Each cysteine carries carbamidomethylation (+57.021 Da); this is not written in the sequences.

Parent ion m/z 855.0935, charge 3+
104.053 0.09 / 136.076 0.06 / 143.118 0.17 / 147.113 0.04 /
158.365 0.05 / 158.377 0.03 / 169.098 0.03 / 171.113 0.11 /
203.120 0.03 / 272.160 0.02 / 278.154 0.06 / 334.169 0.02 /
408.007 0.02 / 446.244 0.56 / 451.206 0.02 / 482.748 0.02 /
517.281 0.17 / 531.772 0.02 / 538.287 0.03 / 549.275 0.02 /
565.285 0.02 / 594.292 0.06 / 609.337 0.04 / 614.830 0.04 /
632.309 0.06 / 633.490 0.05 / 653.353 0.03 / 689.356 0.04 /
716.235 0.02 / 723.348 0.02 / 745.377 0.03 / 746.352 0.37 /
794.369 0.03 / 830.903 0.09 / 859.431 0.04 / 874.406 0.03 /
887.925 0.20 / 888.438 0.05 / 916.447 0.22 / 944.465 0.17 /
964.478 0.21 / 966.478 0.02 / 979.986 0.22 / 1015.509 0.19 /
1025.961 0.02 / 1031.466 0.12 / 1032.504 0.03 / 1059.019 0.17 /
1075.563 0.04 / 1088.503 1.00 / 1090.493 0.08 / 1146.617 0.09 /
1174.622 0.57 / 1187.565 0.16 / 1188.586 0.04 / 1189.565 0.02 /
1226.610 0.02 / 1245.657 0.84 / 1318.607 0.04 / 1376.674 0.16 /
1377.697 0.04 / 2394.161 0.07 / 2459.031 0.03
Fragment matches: {"147.113": "y1", "278.154": "y2", "446.244": "y4", "517.281": "y5", "632.309": "y6", "746.352": "y7", "859.431": "y8", "916.447": "y9", "1031.466": "y10", "1088.503": "y11", "1187.565": "y12", "594.292": "y12 2+", "1318.607": "y13", "171.113": "b2", "272.160": "b3", "964.478": "b9", "482.748": "b9 2+", "1174.622": "b11", "1245.657": "b12", "1376.674": "b13", "966.478": "b19 2+", "1188.586": "y23-NH3 2+", "614.830": "b12-NH3 2+", "143.118": "a2", "169.098": "int. AP", "451.206": "int. NQHA", "104.053": "imm M"}
Assignment: AVTELNQHAPLAMVGDGINDAPAMK (confidence 0.99)
Monoisotopic mass: 2562.2570 Da
Intensity explained: 71%
Cleavages seen: 16 of 24
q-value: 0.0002
Protein match: Zinc/cadmium/lead-transporting P-type ATPase (zntA, P37617)
Organism: Escherichia coli

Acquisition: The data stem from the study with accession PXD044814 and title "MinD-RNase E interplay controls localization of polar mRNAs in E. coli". The sample under study is from Escherichia coli. Sample details: strain: chi1488 (minicell-producing); material: minicells (cell poles); extract: anti-GFP pull-down of MS2-GFP-bound RNA, on-bead tryptic digest. Digestion was done with trypsin. Instrument = Q Exactive Plus. The software merged each recognised isotope cluster into one peak at charge 1.